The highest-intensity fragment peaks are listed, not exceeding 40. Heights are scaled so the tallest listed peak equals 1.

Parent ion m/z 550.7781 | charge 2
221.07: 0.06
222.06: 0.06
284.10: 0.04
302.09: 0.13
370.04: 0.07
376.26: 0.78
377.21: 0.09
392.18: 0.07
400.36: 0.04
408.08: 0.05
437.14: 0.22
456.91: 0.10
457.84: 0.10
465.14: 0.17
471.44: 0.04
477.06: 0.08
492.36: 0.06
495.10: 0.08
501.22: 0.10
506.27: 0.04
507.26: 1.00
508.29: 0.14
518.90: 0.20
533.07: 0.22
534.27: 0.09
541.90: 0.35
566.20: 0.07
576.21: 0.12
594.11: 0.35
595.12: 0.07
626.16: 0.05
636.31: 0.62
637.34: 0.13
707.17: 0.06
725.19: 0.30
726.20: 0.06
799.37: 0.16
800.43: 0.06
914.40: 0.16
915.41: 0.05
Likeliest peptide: VSDYEMK(tmt)
Assignment confidence: 0.99
Other possibilities: none
Mods: a TMT 6/10/11-plex tag on K7; Calculated mass: 1099.5423 Da; Bond coverage: 6 of 6; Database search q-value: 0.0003
Fragment matches:
  284.10 b3-H2O
  302.09 b3
  376.26 y1
  377.21 y1 iso1
  400.36 y4 2+
  437.14 a4
  457.84 y5 2+
  465.14 b4
  501.22 y6 2+
  507.26 y2
  508.29 y2 iso1
  541.90 precursor-H2O 2+
  566.20 a5
  576.21 b5-H2O
  594.11 b5
  595.12 b5 iso1
  636.31 y3
  637.34 y3 iso1
  707.17 b6-H2O
  725.19 b6
  726.20 b6 iso1
  799.37 y4
  800.43 y4 iso1
  914.40 y5
  915.41 y5 iso1

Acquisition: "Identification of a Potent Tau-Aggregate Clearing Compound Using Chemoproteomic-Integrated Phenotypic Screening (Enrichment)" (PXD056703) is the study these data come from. Taxonomy: Homo sapiens. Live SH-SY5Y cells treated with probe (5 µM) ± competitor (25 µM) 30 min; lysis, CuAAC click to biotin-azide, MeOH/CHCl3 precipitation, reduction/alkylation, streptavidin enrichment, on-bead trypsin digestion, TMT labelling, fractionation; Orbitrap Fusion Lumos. Digestion protease: trypsin. Note that the data were acquired on Orbitrap Fusion Lumos with CID fragmentation. Expect fragment mass errors of up to 0.5 m/z.